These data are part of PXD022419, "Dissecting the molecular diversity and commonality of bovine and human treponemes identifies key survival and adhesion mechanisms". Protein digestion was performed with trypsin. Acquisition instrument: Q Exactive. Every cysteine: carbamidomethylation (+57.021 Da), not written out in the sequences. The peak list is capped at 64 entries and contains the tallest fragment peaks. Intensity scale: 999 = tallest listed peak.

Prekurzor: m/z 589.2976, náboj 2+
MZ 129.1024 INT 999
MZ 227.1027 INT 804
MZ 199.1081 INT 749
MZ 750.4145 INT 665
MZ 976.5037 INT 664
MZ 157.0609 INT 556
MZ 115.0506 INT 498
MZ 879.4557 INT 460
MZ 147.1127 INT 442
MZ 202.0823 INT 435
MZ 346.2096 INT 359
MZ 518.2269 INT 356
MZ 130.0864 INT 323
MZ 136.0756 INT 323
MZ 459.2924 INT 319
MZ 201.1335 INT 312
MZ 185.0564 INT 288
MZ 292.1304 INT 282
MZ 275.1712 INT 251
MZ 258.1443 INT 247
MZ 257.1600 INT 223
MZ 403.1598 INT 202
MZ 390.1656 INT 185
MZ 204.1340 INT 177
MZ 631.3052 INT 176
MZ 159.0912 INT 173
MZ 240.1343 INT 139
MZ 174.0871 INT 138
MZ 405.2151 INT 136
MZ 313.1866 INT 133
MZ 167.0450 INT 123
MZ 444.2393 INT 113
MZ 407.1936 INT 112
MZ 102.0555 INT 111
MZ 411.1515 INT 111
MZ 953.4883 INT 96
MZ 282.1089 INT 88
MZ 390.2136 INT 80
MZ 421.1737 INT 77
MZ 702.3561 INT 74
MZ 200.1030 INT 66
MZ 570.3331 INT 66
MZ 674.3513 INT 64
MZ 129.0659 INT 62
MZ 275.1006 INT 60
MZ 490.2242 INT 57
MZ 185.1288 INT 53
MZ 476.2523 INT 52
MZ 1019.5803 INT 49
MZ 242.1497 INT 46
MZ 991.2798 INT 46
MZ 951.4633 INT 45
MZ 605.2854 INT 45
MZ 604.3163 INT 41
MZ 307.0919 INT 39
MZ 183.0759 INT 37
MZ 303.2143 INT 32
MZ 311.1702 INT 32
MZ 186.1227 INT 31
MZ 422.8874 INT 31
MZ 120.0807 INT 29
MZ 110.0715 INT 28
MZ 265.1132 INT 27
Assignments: [(129.1024, "y1-H2O"), (750.4145, "y6"), (976.5037, "y8"), (879.4557, "y7"), (147.1127, "y1"), (202.0823, "b2"), (346.2096, "y3"), (518.2269, "int(PEYQ)"), (130.0864, "y1-NH3"), (136.0756, "Y immonium"), (459.2924, "y4"), (185.0564, "b2-NH3"), (275.1712, "y2"), (258.1443, "y2-NH3"), (257.1600, "y2-H2O"), (403.1598, "int(EYQ-H2O)"), (390.1656, "int(PEY)"), (631.3052, "int(PEYQL)"), (174.0871, "a2"), (405.2151, "int(YQL)"), (313.1866, "int(QLA)"), (102.0555, "E immonium"), (411.1515, "b4-NH3"), (282.1089, "b3-NH3"), (421.1737, "int(EYQ)"), (476.2523, "int(YQLA)")]
Best candidate: SNPEYQLAQK [almost certain, 99%]
Theoretical neutral mass: 1176.5775 Da | Mass error: +2.7 ppm | Backbone bonds with an ion: 7 of 9 | Source protein: Cys/Met metabolism PLP-dependent enzyme (Modular protein) (FUT82_05550, A0A0B7GZS7) | Protein positions: 324-333